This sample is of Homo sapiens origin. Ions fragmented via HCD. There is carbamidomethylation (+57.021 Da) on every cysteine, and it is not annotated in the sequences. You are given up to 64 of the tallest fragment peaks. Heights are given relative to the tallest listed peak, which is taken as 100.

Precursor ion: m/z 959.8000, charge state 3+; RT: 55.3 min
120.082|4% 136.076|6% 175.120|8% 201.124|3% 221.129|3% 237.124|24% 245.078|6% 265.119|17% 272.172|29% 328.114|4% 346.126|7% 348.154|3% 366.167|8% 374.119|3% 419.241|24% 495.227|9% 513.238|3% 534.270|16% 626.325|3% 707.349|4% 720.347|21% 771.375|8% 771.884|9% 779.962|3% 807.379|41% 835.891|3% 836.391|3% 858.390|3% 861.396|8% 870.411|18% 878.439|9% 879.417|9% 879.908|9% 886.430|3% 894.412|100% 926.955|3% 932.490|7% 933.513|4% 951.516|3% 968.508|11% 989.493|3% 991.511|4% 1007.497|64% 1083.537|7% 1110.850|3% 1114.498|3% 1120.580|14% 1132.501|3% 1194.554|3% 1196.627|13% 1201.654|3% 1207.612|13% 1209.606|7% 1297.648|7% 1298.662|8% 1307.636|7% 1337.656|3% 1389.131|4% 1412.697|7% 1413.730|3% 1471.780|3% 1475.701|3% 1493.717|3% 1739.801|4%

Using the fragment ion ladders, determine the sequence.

The precursor at m/z 959.8000 with charge 3+ has a neutral mass of 2876.378 Da.

From the C-terminus, the y series, with water plus one proton (19.018) as its origin:
y1 175.120: +156.102 = R
y2 272.172: +97.052 = P
y3 419.241: +147.069 = F
y4 534.270: +115.029 = D
y5 720.347: +186.077 = W
y6 807.379: +87.032 = S
y7 894.412: +87.033 = S
y8 1007.497: +113.085 = L/I
y9 1120.580: +113.083 = L/I
y10 1207.612: +87.032 = S
Final y -> MH+: 1669.77 = an unresolved gap

Beginning at a proton (1.007), read the b ions from the N-terminus:
b2 265.119: +264.112 = a gap that may be T + Y (this step gives no order)
b3 366.167: +101.048 = T
b4 513.238: +147.071 = F
b5 626.325: +113.087 = L/I
b? 968.508: +342.183 = a gap that may be R + W (this step gives no order)
b? 1083.537: +115.029 = D
b? 1196.627: +113.090 = L/I
b? 1412.697: +216.070 = a gap that may be D + T, or E + S (this step gives no order)

Across the two ladders, b 1412.697 to the complement of y 1207.612: 258.08 = a gap consistent with E + E

That gives <gap 264.112>TFL<gap 342.183>DL<gap 216.070><gap 258.08>SLLSSWDFPR; these steps do not settle the rest. Leu and Ile weigh the same, so both are written L.

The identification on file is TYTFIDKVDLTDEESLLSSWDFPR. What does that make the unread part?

264.112: TY, 264.111 by calculation
342.183: DKV, 342.190 by calculation
216.070: TD, 216.075 by calculation
258.08: EE, 258.085 by calculation
The whole peptide comes to 2876.376 Da, against 2876.378 measured.

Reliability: very strong
Fragment ions:
120.082: imm. F
136.076: imm. Y
175.120: y1
201.124: internal SL
237.124: a2
245.078: internal DE
265.119: b2
272.172: y2
328.114: internal TDE-H2O
346.126: internal TDE
348.154: b3-H2O
366.167: b3
374.119: internal DEE
419.241: y3
495.227: b4-H2O
513.238: b4
534.270: y4
626.325: b5
720.347: y5
771.375: b13^2+
771.884: b13^2+ isotope
807.379: y6
835.891: b14^2+
836.391: b14^2+ isotope
870.411: b15-H2O^2+
879.417: b15^2+
894.412: y7
926.955: b16-H2O^2+
968.508: b8
989.493: y8-H2O
1007.497: y8
1083.537: b9
1120.580: y9
1196.627: b10
1207.612: y10
1412.697: b12
1739.801: b15-H2O